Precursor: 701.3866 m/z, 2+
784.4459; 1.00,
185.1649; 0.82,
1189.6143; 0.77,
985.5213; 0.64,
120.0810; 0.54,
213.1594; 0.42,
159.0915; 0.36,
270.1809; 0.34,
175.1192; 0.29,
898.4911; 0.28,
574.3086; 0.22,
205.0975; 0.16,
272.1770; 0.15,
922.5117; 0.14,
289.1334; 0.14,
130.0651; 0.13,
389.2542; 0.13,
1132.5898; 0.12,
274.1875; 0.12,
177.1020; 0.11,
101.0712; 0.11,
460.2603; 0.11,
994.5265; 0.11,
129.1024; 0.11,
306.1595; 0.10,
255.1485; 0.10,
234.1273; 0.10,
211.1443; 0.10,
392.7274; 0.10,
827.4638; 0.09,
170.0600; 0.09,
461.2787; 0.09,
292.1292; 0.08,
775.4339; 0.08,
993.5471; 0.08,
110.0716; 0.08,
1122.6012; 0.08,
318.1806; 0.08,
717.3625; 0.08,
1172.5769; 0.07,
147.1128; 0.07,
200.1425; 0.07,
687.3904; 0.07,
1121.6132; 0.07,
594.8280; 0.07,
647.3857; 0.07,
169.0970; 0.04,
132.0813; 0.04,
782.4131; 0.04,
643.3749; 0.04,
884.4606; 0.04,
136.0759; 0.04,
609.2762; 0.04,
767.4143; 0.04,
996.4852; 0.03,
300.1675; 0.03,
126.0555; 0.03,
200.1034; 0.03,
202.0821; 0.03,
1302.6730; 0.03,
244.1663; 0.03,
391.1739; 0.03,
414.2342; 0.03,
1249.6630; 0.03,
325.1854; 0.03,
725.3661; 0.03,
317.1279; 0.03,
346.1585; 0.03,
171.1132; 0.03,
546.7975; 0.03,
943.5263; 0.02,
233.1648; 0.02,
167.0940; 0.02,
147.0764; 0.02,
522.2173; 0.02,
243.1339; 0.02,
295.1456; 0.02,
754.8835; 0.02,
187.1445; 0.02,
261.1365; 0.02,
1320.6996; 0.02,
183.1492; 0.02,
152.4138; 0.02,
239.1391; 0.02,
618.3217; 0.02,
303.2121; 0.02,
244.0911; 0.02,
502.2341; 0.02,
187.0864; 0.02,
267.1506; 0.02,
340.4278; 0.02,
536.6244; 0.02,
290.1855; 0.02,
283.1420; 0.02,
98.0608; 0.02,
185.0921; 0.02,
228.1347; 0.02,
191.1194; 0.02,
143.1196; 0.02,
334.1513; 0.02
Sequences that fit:
* VLGFSNPINWVR (99%)
PTMs: none
Elemental formula: C66H100N18O16
Mass error: +1.6 ppm
Peak annotations: 784.4459 = y6, 185.1649 = a2, 1189.6143 = y10, 985.5213 = y8, 120.0810 = Imm-F, 213.1594 = b2, 159.0915 = Imm-W, 270.1809 = b3, 175.1192 = y1, 898.4911 = y7, 574.3086 = y4, 205.0975 = GF internal, 1132.5898 = y9, 274.1875 = y2, 177.1020 = GF-CO internal, 460.2603 = y3, 211.1443 = PI internal, 392.7274 = y6²⁺, 292.1292 = GFS internal, 318.1806 = LGF internal, 1172.5769 = y10-NH3, 687.3904 = y5, 767.4143 = y6-NH3, 202.0821 = SN internal, 325.1854 = NPI internal, 171.1132 = LG internal, 183.1492 = PI-CO internal, 618.3217 = b6, 228.1347 = IN internal, 143.1196 = LG-CO internal

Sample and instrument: The biological source of the sample is Homo sapiens. Recorded for this sample: run type: fraction series; strain: Hep3B; material: cells; health: hepatocellular carcinoma; method: Q Exactive, data-dependent LC-MS/MS; fraction: fraction 22. The experiment used HCD for fragmentation.